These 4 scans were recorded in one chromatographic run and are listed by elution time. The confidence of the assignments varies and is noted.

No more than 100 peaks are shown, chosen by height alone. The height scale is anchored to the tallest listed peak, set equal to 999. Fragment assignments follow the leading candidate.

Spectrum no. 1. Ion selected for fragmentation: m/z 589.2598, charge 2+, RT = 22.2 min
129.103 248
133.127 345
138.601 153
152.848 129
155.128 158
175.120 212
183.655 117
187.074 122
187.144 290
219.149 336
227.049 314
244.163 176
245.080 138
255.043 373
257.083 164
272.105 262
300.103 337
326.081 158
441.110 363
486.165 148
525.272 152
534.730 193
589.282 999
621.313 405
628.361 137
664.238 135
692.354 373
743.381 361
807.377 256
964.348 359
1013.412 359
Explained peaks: y1 at 175.120; a2 at 272.105; b2 at 300.103; b4 at 486.165; y4 at 621.313; y5 at 692.354; y6-CH4SO at 743.381; y6 at 807.377
Assignment: C[+125.0477]AADAGM[+15.9949]K[+114.0429]R [0.85]; something unlisted [0.15]

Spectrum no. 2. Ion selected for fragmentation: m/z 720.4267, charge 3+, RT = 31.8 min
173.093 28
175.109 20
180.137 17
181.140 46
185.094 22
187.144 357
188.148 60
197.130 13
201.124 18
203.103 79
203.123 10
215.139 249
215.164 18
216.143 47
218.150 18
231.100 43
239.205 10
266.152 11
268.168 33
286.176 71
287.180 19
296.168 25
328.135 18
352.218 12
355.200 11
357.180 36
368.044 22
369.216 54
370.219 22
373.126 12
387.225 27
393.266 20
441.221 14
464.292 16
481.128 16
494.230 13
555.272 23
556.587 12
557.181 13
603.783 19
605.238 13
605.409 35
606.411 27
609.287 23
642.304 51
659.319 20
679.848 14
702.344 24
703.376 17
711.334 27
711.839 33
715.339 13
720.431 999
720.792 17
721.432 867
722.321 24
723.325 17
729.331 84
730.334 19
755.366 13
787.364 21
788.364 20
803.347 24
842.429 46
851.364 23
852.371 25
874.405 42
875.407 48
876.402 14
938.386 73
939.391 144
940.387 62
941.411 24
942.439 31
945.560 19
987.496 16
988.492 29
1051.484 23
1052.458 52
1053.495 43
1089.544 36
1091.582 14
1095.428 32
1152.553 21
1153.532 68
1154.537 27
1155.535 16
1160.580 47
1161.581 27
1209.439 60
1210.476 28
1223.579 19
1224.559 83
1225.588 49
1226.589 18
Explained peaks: none
Assignment: unassigned

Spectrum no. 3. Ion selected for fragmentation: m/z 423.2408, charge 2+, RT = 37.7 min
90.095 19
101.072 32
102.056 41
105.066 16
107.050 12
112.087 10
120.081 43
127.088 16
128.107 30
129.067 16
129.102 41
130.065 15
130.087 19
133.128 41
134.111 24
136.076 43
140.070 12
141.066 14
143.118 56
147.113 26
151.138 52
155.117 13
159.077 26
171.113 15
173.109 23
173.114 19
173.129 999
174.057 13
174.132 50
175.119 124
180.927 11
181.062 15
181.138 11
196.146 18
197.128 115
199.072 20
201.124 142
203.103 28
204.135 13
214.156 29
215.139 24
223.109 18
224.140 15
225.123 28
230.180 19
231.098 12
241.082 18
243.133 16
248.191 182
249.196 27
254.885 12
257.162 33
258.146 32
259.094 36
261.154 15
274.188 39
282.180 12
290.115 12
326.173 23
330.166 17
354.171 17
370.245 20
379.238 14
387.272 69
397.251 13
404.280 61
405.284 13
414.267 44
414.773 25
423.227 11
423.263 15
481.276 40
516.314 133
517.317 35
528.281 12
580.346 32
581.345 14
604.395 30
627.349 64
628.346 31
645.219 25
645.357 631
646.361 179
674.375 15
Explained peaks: Imm-E at 102.056; Imm-R-NH3 at 112.087; a2 at 173.129; a2 13C at 174.132; y1 at 175.119; b2 at 201.124; int(IE-CO) at 215.139; int(IE-H2O) at 225.123; int(EE-CO) at 231.098; int(EE-H2O) at 241.082; int(IE) at 243.133; y2-NH3 at 257.162; int(EE) at 259.094; y2 at 274.188; b3 at 330.166; y3-NH3 at 370.245; y3 at 387.272; y4 at 516.314; y4 13C at 517.317; y5-H2O at 627.349; y5 at 645.357; y5 13C at 646.361
Assignment: SIEEIVR [0.60]; something unlisted [0.40]

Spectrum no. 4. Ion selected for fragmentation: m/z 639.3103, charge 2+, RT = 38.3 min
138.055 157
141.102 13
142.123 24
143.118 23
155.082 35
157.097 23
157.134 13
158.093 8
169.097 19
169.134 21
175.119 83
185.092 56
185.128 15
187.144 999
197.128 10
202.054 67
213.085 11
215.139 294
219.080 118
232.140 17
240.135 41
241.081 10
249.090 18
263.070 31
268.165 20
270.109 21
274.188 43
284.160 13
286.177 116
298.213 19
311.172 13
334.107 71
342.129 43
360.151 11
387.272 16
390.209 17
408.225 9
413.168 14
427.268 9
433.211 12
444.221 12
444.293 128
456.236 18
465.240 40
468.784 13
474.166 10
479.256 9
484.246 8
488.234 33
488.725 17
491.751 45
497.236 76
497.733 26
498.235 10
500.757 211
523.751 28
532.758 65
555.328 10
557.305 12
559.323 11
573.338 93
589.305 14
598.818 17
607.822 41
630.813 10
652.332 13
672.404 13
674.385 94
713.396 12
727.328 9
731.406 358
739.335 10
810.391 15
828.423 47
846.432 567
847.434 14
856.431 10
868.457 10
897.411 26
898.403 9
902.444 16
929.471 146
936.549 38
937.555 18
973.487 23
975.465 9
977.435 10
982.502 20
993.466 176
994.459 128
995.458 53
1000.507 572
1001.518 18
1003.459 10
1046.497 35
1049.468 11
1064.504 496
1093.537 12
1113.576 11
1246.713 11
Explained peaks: none
Assignment: no confident match

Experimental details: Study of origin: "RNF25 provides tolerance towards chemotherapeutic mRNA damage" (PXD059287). The sample comes from Homo sapiens. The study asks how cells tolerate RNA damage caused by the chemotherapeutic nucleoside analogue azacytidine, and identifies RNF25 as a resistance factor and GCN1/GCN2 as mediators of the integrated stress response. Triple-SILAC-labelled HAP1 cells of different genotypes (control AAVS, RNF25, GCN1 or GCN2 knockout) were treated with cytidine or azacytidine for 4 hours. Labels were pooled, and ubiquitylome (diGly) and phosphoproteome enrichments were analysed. The sample: strain: HAP1; material: cells; dose: 5 µM; time: 4 hours; extract: diGly (ubiquitin remnant) peptide enrichment. Digestion of the proteins employed trypsin. Mass spectrometer: Q Exactive Plus. Fragmentation method: HCD.